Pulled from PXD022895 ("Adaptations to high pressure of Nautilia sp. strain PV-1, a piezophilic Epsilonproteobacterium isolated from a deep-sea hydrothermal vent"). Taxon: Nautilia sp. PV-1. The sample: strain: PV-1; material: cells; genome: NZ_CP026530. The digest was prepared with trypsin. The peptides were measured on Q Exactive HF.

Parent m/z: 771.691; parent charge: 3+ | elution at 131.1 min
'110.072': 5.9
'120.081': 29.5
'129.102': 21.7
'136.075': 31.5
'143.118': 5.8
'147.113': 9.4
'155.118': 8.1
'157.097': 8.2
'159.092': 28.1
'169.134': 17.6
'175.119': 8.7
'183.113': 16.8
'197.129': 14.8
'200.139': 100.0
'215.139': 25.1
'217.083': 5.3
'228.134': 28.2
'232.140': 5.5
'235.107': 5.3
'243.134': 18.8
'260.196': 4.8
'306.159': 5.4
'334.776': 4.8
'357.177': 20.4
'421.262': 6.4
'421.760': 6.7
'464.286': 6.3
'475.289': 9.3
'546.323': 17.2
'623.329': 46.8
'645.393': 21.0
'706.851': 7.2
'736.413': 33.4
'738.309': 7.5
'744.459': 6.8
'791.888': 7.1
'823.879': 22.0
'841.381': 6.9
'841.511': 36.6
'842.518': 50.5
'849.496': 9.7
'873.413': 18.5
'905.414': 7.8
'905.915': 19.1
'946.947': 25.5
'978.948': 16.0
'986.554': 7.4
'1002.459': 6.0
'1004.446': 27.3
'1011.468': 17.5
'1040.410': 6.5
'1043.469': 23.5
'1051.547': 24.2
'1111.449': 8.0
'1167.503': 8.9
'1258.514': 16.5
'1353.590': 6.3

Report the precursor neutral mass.
The calculation (m/z − 1.00728) × 3 returns 2312.051 Da.

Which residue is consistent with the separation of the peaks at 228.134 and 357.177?
The observed gap, 129.043, agrees with the residue mass of glutamate (E), 129.043.

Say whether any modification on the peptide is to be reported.
Yes. On the peptide: oxidation on M7 and carbamidomethylation on C8.

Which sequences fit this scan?
NIEFYSM[Oxidation]C[Carbamidomethyl]EHHILPFFGR - almost certain

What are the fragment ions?
immonium H: 110.072
immonium F: 120.081
immonium Y: 136.075
y1: 175.119
a2: 200.139
internal-IE-CO: 215.139
b2: 228.134
y2: 232.140
internal-IE: 243.134
b3: 357.177
y5: 623.329
y11 2+: 706.851
y6: 736.413
y13-CH4SO 2+: 791.888
y13 2+: 823.879
y7: 849.496
y14-CH4SO 2+: 873.413
y14 2+: 905.414
y15-CH4SO 2+: 946.947
y15 2+: 978.948
y8: 986.554
y16-CH4SO 2+: 1011.468
y16 2+: 1043.469